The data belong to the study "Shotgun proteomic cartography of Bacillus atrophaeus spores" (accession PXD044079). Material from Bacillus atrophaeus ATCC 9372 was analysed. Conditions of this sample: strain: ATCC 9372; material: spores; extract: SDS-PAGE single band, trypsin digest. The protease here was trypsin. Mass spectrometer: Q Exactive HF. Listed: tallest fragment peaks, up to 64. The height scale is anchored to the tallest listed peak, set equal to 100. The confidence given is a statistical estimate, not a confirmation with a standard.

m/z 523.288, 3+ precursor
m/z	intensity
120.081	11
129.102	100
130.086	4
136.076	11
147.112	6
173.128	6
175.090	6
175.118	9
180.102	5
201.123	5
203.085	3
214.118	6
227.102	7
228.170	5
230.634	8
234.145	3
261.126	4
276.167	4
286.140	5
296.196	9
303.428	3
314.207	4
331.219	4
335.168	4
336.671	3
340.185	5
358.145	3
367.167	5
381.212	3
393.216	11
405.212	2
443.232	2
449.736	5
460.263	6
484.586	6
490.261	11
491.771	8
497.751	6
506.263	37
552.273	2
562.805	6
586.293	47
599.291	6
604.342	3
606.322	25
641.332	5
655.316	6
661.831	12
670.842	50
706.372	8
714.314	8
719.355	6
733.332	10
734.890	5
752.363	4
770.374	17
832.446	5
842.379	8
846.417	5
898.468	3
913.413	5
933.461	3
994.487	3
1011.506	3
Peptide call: VKESIPELPDERR (very strong)
Calculated mass: 1566.8366 Da | Share of listed intensity explained: 36% | Cleavages seen: 10 of 12 | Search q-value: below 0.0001 | Protein match: Aspartyl/glutamyl-tRNA(Asn/Gln) amidotransferase subunit B (gatB, A0ABM5LTF7) | Protein's organism: Bacillus atrophaeus | Observed mass: 1566.842 Da | Stretches of unproven order: P6-E7, P9-D10
Interpreted peaks:
175.12 → y1
228.17 → b2
230.63 → y3++
331.22 → y2
336.67 → y5++
340.19 → b3-NH3
393.22 → y6++
443.23 → y3-NH3
460.26 → y3
490.26 → y12+++
497.75 → y8-NH3++
506.26 → y8++
562.81 → y9++
606.32 → y10++
655.32 → y5-NH3
661.83 → y11-H2O++
670.84 → y11++
734.89 → y12++
994.49 → y8-NH3
Another precursor seems to contribute: MAQDFNYR (2+), giving b2 203.09, y4 599.29, y5 714.31, y6 842.38, y7 913.41